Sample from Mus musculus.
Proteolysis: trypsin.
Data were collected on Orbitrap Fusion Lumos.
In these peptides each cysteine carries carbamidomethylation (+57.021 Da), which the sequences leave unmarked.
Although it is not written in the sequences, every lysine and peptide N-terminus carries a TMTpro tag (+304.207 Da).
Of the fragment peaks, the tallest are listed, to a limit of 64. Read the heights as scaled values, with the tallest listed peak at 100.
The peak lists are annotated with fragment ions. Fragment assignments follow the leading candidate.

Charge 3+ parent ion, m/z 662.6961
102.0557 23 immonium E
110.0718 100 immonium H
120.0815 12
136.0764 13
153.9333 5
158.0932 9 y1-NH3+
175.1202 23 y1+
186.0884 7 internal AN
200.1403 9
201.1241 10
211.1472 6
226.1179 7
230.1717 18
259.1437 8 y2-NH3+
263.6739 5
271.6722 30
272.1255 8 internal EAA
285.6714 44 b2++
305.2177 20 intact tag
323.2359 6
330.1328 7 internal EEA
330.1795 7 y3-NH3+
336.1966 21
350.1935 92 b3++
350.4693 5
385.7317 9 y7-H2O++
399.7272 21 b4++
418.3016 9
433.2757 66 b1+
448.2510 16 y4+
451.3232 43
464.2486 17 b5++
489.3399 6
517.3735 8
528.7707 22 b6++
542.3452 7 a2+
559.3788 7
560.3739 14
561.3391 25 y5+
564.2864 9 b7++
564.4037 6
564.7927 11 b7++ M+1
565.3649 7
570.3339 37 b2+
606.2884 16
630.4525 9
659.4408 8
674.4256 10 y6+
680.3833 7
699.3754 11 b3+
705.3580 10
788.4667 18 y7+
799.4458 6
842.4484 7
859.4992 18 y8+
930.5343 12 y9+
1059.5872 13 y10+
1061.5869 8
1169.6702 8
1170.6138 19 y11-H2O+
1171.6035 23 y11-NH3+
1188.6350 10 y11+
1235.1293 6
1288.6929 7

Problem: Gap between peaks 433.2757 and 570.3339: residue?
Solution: Delta = 137.0582; match: histidine (H) (residue mass 137.0589).

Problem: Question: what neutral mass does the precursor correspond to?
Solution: 1985.066 Da, the result of (m/z minus 1.00728) times 3.

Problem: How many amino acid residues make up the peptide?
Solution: A total of 15 residues.

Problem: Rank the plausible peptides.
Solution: QHEVEEAANILTATR 99%

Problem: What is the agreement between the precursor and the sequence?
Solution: Calculation gives m/z 662.6907, hence an error of +8.2 ppm.

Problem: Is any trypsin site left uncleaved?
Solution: Zero.

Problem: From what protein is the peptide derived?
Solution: Arf-GAP with coiled-coil, ANK repeat and PH domain-containing protein 2 (Acap2, Q6ZQK5), residues 149 to 163.

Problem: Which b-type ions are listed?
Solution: b1, b2, b3, b4, b5, b6 and b7.